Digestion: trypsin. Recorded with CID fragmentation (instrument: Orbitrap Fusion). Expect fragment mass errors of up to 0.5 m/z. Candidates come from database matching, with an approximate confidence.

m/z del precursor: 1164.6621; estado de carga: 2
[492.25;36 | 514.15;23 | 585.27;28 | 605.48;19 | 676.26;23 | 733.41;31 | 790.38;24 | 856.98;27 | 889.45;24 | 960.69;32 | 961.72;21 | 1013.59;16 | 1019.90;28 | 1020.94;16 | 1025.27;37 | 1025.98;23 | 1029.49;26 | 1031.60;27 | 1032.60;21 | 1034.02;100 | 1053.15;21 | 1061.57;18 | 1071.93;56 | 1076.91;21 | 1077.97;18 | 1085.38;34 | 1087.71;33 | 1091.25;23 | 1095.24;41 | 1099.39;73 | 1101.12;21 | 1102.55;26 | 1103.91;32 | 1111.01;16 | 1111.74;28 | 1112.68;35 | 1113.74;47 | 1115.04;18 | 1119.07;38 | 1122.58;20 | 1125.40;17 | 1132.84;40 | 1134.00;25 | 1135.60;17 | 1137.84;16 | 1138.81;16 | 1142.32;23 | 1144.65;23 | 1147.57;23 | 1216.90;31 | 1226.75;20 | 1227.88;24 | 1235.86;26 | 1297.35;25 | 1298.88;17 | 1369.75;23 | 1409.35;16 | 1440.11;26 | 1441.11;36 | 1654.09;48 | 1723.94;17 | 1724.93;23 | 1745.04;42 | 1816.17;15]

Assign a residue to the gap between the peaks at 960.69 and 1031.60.
It works out to 70.91, which fits alanine (A) (residue mass 71.04).

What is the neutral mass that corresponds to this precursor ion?
Subtract 1.00728 from the m/z and multiply the result by 2: 2327.310 Da.

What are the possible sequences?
{"(tmt)-DFLAGGVAAAISK(ac)TAVAPIER": 0.99}

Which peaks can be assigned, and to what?
y4: 514.15
y5 +A: 585.27
y10: 1113.74
y11 +I: 1226.75
y18: 1723.94
b2 +(tmt)-DF: 492.25
b3 +L: 605.48
b4 +A: 676.26
b5 +G: 733.41
b6 +G: 790.38
b7 +V: 889.45
b8 +A: 960.69
b9 +A: 1031.60
b10 +A: 1102.55
b9-H2O: 1013.59
b8 iso1: 961.72
b9 iso1: 1032.60
y18 iso1: 1724.93

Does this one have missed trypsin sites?
Zero missed sites.

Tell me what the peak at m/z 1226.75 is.
m/z 1226.75 is identified as y11, representing the last 11 residues (ISKTAVAPIER), charge 1+.

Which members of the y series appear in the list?
y4, y5, y10, y11 and y18.

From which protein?
ADP/ATP translocase 2 (SLC25A5, P05141), residues 11 to 31.